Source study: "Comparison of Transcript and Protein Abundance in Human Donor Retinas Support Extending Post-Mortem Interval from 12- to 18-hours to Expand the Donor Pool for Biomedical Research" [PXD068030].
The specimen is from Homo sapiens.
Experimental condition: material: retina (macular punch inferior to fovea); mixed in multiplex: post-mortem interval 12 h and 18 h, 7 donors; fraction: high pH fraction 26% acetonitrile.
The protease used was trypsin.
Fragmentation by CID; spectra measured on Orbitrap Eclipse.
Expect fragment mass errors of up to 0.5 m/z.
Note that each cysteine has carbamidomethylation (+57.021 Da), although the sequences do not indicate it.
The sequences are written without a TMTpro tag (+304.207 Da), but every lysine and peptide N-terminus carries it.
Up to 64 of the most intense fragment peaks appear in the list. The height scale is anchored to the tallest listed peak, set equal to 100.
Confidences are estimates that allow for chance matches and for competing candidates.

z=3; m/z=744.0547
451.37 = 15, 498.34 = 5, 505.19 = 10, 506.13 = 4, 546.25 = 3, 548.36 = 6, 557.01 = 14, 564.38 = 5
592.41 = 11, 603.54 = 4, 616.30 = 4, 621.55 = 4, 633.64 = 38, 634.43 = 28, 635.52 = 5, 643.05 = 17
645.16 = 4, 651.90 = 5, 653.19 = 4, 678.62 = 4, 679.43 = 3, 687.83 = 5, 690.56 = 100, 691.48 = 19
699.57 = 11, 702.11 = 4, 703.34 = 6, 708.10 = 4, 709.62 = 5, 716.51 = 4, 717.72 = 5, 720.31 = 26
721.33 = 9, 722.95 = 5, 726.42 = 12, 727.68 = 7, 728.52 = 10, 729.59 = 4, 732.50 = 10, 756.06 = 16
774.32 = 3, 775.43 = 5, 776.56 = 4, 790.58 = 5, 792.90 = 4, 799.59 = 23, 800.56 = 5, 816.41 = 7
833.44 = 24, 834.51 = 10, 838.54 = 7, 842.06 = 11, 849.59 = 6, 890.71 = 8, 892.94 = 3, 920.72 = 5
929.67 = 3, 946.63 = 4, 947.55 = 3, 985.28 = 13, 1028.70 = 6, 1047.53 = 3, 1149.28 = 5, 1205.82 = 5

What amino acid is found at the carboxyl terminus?
R (arginine).

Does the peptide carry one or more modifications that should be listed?
No reportable modification.

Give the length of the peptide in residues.
Peptide length = 17 residues.

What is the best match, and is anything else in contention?
DTIYSEVATLISQNESR (99%)

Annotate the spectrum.
y4 = 505.19 | y4 isotope = 506.13 | b7 2+ = 557.01 | b8 2+ = 592.41 | b9-H2O 2+ = 633.64 | b9 2+ = 643.05 | b10-H2O 2+ = 690.56 | b10 2+ = 699.57 | y6-NH3 = 703.34 | y6 = 720.31 | y6 isotope = 721.33 | b11 2+ = 756.06 | b12 2+ = 799.59 | y7-NH3 = 816.41 | y7 = 833.44 | y7 isotope = 834.51 | y8 = 946.63 | b15 2+ = 985.28 | y9 = 1047.53

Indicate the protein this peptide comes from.
Pericentriolar material 1 protein (PCM1, Q15154), residues 1383 to 1399.